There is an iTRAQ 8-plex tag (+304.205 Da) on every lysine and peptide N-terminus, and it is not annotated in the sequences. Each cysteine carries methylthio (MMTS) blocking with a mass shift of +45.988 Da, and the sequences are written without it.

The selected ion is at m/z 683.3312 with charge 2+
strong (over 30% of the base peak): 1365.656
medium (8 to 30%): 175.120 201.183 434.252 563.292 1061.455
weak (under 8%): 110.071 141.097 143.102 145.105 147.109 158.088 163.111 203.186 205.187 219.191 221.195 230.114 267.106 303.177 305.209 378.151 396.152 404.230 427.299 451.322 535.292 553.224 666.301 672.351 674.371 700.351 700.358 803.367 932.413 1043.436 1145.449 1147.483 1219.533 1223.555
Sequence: EEHLCTQR (very high)
Mods: only the fixed ones | Molecular formula: C48[13C]7H92N17[15N]O18S2 | Error: -0.4 ppm | Share of listed intensity explained: 62% | Backbone bonds with an ion: 7 of 7 | Protein match: Isoform 2 of Tropomyosin alpha-3 chain (TPM3, P06753-2) | Species: Homo sapiens | Observed mass: 1364.648 Da | Order taken from the database: none
Fragment assignments: 1365.66 is p; 175.12 is y1; 563.29 is b2; 434.25 is b1; 803.37 is y6; 932.41 is y7; 700.36 is b3; 666.30 is y5; 110.07 is H immonium; 303.18 is y2; 553.22 is y4; 672.35 is a3; 404.23 is y3

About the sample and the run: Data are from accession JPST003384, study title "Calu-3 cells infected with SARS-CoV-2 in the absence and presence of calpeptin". The specimen is from Homo sapiens. Cell lysate proteins digested and fractionated (apparently cation exchange, CEX fractions); 85 min LC gradient on a TripleTOF 5600. Conditions of this sample: strain: Calu-3; material: cells. Proteolytic enzyme: trypsin. The instrument used was TripleTOF 5600.